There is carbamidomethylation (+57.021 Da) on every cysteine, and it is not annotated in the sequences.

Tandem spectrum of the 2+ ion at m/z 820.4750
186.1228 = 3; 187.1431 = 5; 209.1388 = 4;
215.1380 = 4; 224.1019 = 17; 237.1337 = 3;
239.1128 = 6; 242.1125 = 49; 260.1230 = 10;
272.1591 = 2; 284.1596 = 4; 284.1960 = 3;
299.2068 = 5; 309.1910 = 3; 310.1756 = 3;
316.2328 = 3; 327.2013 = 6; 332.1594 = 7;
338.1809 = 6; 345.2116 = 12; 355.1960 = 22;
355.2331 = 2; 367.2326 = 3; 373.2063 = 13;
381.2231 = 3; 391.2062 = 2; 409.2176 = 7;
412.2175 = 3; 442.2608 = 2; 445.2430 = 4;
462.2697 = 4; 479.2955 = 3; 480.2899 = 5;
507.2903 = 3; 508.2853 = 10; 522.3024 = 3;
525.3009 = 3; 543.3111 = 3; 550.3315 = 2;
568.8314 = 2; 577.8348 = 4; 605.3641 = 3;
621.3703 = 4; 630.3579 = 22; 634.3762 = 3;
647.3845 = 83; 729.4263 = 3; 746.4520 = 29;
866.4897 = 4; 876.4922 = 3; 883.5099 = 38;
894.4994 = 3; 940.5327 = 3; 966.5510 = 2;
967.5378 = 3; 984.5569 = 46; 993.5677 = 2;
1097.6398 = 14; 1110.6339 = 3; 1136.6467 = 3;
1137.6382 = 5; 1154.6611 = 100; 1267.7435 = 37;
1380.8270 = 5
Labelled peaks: 316.23 y2+ +IR[+28.0313], 479.30 y3+ +Y, 550.33 y4+ +A, 647.38 y5+ +P, 746.45 y6+ +V, 883.51 y7+ +H, 442.26 y7++, 984.56 y8+ +T, 1097.64 y9+ +L, 1154.66 y10+ +G, 577.83 y10++, 1267.74 y11+ +I, 634.38 y11++, 1380.83 y12+ +L, 260.12 b3+ +AST, 373.21 b4+ +L, 543.31 b6+ +IG, 894.50 b9+ +LTH, 993.57 b10+ +V, 186.12 y1-NH3+, 299.21 y2-NH3+, 462.27 y3-NH3+, 630.36 y5-NH3+, 729.43 y6-NH3+, 866.49 y7-NH3+, 966.55 y8-H2O+, 967.54 y8-NH3+, 1136.65 y10-H2O+, 1137.64 y10-NH3+, 568.83 y10-H2O++, 242.11 b3-H2O+, 355.20 b4-H2O+, 525.30 b6-H2O+, 876.49 b9-H2O+, 345.21 a4+, 187.14 internal TL-CO, 209.14 internal HV-CO, 215.14 internal TL, 237.13 internal HV, 239.11 internal TH, 272.16 internal GLT, 284.20 internal LIG, 332.16 internal PAY, 338.18 internal THV, 409.22 internal GLTH, 445.24 internal PAYI
Proposed peptide: ASTLIGLTHVPAYIR[+28.0313] (high)
Elemental formula: C76H126N20O20 | Calculated monoisotopic mass: 1638.9457 Da | Error: -6.3 ppm | Explained intensity: 88% | Bond coverage: 11 of 14 | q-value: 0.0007 | Protein: ParB-like partition protein (Fjoh_0203, A5FNH8) | Location: 101-115 | Taxon: Flavobacterium johnsoniae | Measured neutral mass: 1638.935 Da

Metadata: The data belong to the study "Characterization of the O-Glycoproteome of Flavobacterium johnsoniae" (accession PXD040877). This sample is of Flavobacterium johnsoniae UW101 origin. Conditions of this sample: strain: UW101; material: soluble fraction; extract: SDS-PAGE gel bands, trypsin digest. The peptides result from digestion with trypsin. What were the spectra measured on? Orbitrap Fusion Lumos.